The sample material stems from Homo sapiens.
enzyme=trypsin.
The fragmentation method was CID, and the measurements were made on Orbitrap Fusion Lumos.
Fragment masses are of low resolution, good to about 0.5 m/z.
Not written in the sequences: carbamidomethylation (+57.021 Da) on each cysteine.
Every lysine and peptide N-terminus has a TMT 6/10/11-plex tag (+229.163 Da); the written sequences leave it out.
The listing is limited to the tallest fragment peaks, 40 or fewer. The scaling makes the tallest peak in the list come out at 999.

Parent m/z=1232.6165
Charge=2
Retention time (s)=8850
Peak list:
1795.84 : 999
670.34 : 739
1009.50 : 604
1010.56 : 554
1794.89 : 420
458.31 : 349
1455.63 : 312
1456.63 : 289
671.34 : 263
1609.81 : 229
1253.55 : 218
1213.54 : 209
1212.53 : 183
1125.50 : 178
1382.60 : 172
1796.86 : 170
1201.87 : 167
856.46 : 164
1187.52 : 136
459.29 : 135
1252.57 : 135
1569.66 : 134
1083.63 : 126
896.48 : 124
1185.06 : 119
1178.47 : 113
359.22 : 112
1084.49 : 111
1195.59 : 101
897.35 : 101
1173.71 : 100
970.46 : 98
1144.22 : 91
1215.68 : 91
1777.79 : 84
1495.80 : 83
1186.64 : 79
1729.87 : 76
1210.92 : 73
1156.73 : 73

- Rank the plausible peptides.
  - EVPDGENLEQDLCTFLISR [0.99]

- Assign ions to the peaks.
  b4 (670.34), y8 (1009.50), y15 (1794.89), b2 (458.31), b11 (1455.63), b11 isotope (1456.63), b4 isotope (671.34), b9 (1212.53), b6 (856.46), b2 isotope (459.29), y10 (1252.57), b8 (1083.63), y7 (896.48), b1 (359.22), b9-NH3 (1195.59), b7 (970.46), y15-NH3 (1777.79)

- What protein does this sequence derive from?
  Phosphatidylinositol 3-kinase catalytic subunit type 3 (PIK3C3, Q8NEB9), residues 464 to 482.

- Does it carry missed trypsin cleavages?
  Zero.